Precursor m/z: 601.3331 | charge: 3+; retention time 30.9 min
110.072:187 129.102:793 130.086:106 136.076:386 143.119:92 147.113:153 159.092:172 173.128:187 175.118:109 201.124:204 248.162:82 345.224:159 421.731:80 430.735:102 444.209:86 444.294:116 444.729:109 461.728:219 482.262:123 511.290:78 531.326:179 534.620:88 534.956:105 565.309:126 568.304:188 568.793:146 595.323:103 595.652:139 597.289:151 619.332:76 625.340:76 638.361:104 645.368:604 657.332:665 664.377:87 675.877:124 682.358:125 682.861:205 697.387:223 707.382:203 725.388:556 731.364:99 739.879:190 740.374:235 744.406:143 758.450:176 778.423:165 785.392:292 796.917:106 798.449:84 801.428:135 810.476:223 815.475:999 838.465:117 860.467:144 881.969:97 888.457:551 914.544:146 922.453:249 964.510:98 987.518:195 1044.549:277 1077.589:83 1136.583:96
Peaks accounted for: {"y(1)+ +R": 175.118, "y(3)+ +GL": 345.224, "y(4)+ +V": 444.294, "y(5)+ +S": 531.326, "y(6)+ +N": 645.368, "y(7)+ +I": 758.450, "y(8)+ +G": 815.475, "y(9)+ +V": 914.544, "y(10)+ +Y": 1077.589, "b(6)+": 638.361, "b(7)+ +S": 725.388, "b(8)+ +Y": 888.457, "b(8)++": 444.729, "b(9)+ +V": 987.518, "b(10)+ +G": 1044.549, "y(8)-NH3+": 798.449, "b(7)-H2O+": 707.382, "a(8)+": 860.467, "parent-H2O+++": 595.323, "parent-NH3+++": 595.652, "LS-CO internal": 173.128, "LS internal": 201.124, "immonium Y": 136.076}
Plausible peptides: {"AAREPLSYVGINSVGLR": "probable"}
Modifications: none
Share of listed intensity explained: 46%
Backbone bonds with an ion: 10 of 16
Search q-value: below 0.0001
Species: Cellulophaga lytica

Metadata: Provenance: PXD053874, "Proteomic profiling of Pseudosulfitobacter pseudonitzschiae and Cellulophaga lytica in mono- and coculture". The study covers Cellulophaga lytica and Pseudosulfitobacter pseudonitzschiae. The sample: material: cells from agar colonies; medium: RMAR agar (1.2% agar). Proteins were digested with trypsin. MS2 spectra: HCD, acquired on Orbitrap Exploris 480.